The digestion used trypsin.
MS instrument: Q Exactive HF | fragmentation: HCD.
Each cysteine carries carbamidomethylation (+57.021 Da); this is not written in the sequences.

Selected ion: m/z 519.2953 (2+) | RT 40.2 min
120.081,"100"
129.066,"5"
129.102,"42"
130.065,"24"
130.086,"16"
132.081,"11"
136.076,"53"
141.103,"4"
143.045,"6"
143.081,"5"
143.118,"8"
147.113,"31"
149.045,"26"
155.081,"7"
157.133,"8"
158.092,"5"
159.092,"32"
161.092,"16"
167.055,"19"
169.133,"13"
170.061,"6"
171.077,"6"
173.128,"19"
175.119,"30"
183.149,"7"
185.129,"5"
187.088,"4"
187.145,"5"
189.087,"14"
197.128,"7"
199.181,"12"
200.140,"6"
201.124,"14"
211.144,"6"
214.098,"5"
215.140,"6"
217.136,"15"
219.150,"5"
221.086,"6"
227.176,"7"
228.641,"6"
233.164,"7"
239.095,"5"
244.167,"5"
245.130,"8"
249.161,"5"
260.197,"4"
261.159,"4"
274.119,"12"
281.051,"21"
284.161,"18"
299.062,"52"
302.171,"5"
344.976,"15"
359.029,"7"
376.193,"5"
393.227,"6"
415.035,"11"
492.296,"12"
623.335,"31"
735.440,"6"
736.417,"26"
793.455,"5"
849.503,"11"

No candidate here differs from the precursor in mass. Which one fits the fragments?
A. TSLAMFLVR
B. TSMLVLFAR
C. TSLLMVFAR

C (TSLLMVFAR). Totals of matched b and y ions: 5 for A, 4 for B and 8 for C.

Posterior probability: 0.99
Peak identities:
- y1 +R, 175.119
- y3 +FA, 393.227
- y4 +V, 492.296
- y5 +M, 623.335
- y6 +L, 736.417
- y7 +L, 849.503
- b2 +TS, 189.087
- b3 +L, 302.171
- y1-NH3, 158.092
- b2-H2O, 171.077
- b3-H2O, 284.161
- a2, 161.092
- Imm-F, 120.081